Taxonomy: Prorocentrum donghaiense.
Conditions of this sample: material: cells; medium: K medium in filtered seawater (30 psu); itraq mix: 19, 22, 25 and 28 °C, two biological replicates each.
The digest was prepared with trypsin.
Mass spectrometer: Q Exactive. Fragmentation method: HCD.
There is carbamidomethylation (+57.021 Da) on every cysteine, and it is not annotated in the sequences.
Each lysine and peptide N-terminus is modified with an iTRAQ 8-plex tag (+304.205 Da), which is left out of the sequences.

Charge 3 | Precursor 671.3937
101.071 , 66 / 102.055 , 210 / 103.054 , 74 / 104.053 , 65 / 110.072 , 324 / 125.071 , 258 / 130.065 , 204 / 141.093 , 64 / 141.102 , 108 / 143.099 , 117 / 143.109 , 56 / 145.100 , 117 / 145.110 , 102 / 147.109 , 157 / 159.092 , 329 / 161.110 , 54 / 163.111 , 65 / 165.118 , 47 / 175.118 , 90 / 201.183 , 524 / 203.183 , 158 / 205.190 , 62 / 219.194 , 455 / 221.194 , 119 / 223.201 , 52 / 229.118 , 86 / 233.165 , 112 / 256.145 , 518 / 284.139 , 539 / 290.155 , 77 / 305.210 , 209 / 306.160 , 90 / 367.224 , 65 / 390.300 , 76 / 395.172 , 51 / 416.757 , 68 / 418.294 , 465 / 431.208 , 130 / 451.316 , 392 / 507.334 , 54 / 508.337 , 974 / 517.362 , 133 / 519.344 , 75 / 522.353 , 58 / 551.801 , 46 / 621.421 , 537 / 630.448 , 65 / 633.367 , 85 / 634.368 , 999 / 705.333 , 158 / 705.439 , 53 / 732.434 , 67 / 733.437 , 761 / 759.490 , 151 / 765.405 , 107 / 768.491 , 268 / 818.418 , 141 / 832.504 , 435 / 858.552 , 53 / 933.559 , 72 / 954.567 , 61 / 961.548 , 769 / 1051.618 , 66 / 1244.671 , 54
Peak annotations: 451.316 -> y1 +K; 508.337 -> y2 +G; 621.421 -> y3 +L; 768.491 -> y4 +F; 954.567 -> y5 +W; 1051.618 -> y6 +P; 418.294 -> b1 +L; 519.344 -> b2 +T; 634.368 -> b3 +D; 733.437 -> b4 +V; 832.504 -> b5 +V; 961.548 -> b6 +E; 1244.671 -> b8 +PW; 390.300 -> a1; 705.439 -> a4; 229.118 -> int(VE); 256.145 -> int(PW-CO); 284.139 -> int(PW); 431.208 -> int(PWF); 102.055 -> Imm-E; 159.092 -> Imm-W; 305.210 -> whole tag
Candidates:
  LTDVVEPWFLGK (confidence 99%)
Modifications: only the fixed ones; Elemental formula: C82[13C]14H150N20[15N]2O24; Calculated monoisotopic mass: 2011.1604 Da; Explained intensity: 62%; Cleavages seen: 11 of 11; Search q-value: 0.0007; Neutral mass: 2011.159 Da